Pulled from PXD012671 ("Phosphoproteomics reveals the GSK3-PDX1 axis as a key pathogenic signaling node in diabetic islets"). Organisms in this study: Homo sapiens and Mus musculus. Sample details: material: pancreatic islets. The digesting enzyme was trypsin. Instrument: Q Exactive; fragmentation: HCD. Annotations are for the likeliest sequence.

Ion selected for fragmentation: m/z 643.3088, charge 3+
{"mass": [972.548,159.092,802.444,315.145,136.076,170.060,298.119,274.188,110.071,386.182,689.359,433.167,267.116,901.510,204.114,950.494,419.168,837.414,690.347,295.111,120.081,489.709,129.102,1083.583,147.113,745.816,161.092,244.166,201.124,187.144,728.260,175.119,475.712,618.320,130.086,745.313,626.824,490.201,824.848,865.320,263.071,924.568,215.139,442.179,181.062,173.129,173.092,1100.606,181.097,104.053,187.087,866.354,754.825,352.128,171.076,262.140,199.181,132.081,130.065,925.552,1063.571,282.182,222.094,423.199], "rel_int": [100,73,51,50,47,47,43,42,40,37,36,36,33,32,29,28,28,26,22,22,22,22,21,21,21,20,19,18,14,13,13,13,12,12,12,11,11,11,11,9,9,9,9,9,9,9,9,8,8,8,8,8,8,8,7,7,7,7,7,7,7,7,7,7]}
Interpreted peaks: 147.113 -> y1, 690.347 -> y6, 837.414 -> y7, 950.494 -> y8, 1063.571 -> y9, 728.260 -> b6, 865.320 -> b7, 433.167 -> b7++, 489.709 -> b8++, 129.102 -> y1-H2O, 130.086 -> y1-NH3, 130.065 -> y2-NH3++, 110.071 -> immonium H, 120.081 -> immonium F
Best match: DDHTVC(cam)HLLFANQTEK
How sure: 0.75
Next best: nothing close
Neutral mass: 1926.905 Da